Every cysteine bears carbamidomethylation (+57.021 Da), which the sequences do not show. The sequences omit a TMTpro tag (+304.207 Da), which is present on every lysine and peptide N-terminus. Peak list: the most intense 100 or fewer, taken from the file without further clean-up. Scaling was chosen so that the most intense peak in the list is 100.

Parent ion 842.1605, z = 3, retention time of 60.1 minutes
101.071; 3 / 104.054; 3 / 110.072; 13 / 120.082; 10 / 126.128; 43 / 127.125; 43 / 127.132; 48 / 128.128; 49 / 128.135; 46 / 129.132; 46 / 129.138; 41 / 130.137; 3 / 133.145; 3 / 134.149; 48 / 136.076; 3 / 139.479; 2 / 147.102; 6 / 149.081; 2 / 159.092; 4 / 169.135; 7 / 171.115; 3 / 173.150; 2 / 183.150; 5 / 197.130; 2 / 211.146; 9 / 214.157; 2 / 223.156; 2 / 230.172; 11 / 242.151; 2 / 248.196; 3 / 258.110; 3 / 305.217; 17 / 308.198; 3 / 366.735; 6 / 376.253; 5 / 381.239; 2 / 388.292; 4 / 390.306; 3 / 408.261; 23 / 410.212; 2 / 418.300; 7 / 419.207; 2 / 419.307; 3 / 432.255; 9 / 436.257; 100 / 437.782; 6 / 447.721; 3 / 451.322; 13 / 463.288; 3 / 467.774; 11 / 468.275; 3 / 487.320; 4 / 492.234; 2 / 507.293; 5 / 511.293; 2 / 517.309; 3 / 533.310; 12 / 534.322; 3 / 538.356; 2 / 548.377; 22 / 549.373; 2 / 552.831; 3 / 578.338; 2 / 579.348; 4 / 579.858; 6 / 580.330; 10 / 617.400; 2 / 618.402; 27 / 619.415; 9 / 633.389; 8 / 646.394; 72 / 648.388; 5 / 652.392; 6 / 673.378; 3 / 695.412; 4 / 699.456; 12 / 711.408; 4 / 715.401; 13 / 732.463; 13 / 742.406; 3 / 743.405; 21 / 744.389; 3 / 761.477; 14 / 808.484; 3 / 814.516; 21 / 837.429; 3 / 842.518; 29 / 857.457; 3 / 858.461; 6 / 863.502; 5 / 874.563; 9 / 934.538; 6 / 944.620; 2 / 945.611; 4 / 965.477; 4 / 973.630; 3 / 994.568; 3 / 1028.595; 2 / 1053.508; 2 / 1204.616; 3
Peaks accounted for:
451.322	y1 +K
548.377	y2 +P
619.415	y3 +A
463.288	b2 +SA
534.322	b3 +A
633.389	b4 +V
732.463	b5 +V
863.502	b6 +M
934.538	b7 +A
101.071	imm Q
104.054	imm M
110.072	imm H
120.082	imm F
136.076	imm Y
305.217	cleaved tag
126.128	tag reporter
127.125	tag reporter
127.132	tag reporter
128.128	tag reporter
128.135	tag reporter
129.132	tag reporter
129.138	tag reporter
130.137	tag reporter
133.145	tag reporter
134.149	tag reporter
Assignment: SAAVVMAVAQLYFHLAPK [very high, 98%]
Mods: only the fixed ones; Monoisotopic mass: 2523.4533 Da; Backbone bonds with an ion: 9 of 17; Taxon: Mus musculus; Observed mass: 2523.460 Da

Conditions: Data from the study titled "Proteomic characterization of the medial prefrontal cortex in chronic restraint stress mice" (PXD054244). The sample was obtained from Mus musculus. Sample conditions: material: medial prefrontal cortex. Peptides were produced with trypsin as the protease. Data were collected on Orbitrap Fusion Lumos.